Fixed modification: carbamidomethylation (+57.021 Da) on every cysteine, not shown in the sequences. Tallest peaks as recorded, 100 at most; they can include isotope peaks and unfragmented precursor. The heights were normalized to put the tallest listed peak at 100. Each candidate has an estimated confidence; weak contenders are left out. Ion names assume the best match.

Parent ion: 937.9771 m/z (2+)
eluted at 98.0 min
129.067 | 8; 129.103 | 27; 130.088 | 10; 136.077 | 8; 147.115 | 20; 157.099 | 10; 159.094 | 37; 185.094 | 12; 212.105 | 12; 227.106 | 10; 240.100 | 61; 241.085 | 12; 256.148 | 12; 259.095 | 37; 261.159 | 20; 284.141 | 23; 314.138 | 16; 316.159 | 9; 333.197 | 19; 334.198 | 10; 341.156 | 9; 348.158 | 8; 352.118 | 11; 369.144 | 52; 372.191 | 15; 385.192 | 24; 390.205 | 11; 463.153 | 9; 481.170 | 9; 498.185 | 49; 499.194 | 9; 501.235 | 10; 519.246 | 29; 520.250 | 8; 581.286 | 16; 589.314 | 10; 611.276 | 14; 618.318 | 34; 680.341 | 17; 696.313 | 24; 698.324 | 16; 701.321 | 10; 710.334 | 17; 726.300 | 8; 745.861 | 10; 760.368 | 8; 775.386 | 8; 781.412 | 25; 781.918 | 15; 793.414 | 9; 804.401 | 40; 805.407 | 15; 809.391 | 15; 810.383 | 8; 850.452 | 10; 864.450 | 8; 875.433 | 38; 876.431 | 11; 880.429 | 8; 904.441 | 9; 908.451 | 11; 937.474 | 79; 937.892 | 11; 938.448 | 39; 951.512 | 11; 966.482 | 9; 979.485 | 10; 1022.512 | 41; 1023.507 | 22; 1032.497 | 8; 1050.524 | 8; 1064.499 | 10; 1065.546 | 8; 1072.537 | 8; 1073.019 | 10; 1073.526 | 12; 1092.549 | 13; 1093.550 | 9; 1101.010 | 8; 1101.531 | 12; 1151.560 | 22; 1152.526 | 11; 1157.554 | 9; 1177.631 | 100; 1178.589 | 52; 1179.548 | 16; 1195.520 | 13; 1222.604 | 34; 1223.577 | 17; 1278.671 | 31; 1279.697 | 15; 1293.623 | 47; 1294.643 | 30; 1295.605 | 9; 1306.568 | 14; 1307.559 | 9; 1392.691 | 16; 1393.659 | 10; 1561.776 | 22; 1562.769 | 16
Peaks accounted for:
y1: 147.12
y5: 581.29
y8: 850.45
y9: 951.51
y11: 1177.63
y11 2+: 589.31
y12: 1278.67
y14: 1561.78
y14 2+: 781.41
b2: 185.09
b3: 314.14
b6: 698.32
b12: 1294.64
y1-H2O: 129.10
y1-NH3: 130.09
b10-H2O: 1064.50
a2: 157.10
int PWT: 385.19
W immonium: 159.09
y14 2+ isotope: 781.92
y14 isotope: 1562.77
Putative IDs: {"SPEPWTPETGLVTDAFK": "very high"}
Formula: C86H127N19O28; Matched intensity: 25%; Bond coverage: 8 of 16; Observed mass: 1873.940 Da; Stretches of unproven order: S1-P2, P4-W5, P7-E8, G10-V12, T13-F16

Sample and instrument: Biological source: Homo sapiens. The sample: strain: HK-2; material: cells; treatment: sodium oxalate. The protein sample was treated with trypsin for digestion. Precursors were fragmented using HCD; instrument: Q Exactive.